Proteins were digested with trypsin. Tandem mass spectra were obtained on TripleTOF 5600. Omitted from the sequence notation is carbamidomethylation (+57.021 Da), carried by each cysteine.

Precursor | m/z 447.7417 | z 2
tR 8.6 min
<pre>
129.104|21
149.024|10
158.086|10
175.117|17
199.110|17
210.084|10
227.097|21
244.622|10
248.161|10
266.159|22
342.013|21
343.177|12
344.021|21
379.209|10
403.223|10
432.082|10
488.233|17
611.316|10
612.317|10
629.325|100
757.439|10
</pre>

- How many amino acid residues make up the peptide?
  Number of residues: 7.

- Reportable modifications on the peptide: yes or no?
  Negative.

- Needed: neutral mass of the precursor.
  The calculation (m/z − 1.00728) × 2 returns 893.469 Da.

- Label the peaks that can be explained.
  175.12 -> y1, 266.16 -> b2, 379.21 -> y6²⁺, 403.22 -> y3, 611.32 -> y5-H2O, 629.33 -> y5

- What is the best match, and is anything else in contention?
  HKPELDR (confidence 99%)